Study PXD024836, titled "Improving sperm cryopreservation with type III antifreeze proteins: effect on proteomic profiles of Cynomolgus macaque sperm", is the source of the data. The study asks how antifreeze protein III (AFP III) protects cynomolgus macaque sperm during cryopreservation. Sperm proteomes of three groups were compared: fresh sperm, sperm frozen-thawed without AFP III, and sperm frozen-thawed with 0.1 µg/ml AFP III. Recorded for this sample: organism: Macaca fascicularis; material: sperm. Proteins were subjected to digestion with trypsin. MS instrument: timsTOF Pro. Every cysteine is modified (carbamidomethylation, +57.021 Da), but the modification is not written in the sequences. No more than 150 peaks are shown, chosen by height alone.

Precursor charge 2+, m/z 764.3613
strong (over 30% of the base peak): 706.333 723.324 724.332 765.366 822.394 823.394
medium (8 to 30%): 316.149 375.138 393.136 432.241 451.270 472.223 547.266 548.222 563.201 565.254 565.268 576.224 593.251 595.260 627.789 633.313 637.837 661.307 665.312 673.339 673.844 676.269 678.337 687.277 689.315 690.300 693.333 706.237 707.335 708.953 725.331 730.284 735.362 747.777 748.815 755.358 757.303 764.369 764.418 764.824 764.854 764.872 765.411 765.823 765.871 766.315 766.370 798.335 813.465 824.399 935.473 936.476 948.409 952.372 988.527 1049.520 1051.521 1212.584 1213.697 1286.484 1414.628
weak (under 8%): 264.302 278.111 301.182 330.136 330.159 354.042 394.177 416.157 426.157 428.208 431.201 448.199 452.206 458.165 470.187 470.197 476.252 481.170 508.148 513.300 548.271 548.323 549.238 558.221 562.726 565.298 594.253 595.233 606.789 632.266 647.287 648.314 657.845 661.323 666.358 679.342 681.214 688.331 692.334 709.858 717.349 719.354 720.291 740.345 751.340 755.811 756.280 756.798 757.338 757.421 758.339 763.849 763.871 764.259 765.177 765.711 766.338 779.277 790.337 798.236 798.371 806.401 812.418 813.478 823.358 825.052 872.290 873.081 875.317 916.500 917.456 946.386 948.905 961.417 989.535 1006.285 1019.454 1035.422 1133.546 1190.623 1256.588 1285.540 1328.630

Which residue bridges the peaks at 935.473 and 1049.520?
The distance between the peaks is 114.047, which fits the residue mass of asparagine (N), 114.043.

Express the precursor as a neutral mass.
Neutral mass: 1526.708 Da; formula: (m/z − 1.00728) × 2.

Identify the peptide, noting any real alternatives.
LSDYNIVCSSEIK
Estimated confidence: almost certain, 99%

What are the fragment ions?
y6	723.324
y7	822.394
y8	935.473
y9	1049.520
y10	1212.584
y10²⁺	606.789
y12	1414.628
b3	316.149
b5	593.251
b6	706.333
y8-H2O	917.456
b5-NH3	576.224
b6-H2O	688.331
b6-NH3	689.315
b8-NH3	948.409
b9-NH3	1035.422
a5	565.254
a6	678.337
parent-H2O²⁺	755.358
parent²⁺	764.369
int(DYN)	393.136
b5 M+1	594.253
a6 M+1	679.342
b6 M+1	707.335
y6 M+1	724.332
y6 M+2	725.331
y7 M+1	823.394
y7 M+2	824.399
y8 M+1	936.476

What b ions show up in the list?
b3, b5 and b6.